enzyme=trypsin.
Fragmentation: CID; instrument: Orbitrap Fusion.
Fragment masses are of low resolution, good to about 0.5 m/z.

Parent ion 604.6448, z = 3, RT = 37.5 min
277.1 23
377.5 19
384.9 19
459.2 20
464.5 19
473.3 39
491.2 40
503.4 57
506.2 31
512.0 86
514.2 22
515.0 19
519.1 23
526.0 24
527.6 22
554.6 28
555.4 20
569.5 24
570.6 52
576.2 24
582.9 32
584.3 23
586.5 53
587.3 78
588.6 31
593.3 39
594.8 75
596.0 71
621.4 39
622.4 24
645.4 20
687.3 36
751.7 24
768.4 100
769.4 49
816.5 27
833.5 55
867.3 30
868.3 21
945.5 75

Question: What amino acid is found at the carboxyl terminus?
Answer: Lysine, symbol K.

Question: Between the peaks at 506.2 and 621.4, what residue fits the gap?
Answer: The difference is 115.2, which corresponds to aspartate (D), residue mass 115.0.

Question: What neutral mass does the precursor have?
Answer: Take the m/z, subtract 1.00728, multiply what remains by 3, and you get 1810.913 Da.

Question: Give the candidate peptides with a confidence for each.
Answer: SRTQLTEEVFDC(+57.02)AKK (confident)

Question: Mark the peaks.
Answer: 384.9: y_6++; 464.5: b_8-H2O++; 473.3: b_4 or b_8++; 506.2: y_4; 586.5: b_5; 621.4: y_5; 687.3: b_6; 768.4: y_6; 816.5: b_7; 833.5: b_14++; 867.3: y_7; 868.3: y_7 13C; 945.5: b_8

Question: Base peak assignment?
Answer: That's y_6 at m/z 768.4, in other words the last 6 residues (FDCAKK), charge 1+.

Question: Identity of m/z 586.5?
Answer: m/z 586.5 is labelled b_5, which refers to the first 5 residues (SRTQL), charge 1+.

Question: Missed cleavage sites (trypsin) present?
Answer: Uncut after R2 and K14; total 2.